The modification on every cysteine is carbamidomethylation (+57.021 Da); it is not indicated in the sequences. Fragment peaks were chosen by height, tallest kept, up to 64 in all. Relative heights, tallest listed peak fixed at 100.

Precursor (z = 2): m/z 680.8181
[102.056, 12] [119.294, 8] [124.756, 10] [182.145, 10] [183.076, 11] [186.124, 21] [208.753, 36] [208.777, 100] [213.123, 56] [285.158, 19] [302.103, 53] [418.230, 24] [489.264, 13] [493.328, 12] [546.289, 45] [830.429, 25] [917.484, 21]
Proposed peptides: {"EAENSGNLGAN(deam)GVK": "80%"}
Assignments: 102.056 = a1, 183.076 = b2-H2O, 285.158 = internal GNL, 418.230 = y4, 489.264 = y5, 546.289 = y6, 830.429 = y9, 917.484 = y10

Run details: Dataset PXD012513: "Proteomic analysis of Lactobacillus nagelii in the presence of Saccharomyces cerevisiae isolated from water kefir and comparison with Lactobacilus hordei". Conditions of this sample: organism: Liquorilactobacillus hordei; strain: TMW 1.1822; material: whole culture cells; treatment: none (single culture); time: 10 hour; medium: water kefir medium. Digested with trypsin. Fragmentation was carried out by HCD, with Q Exactive HF as the instrument.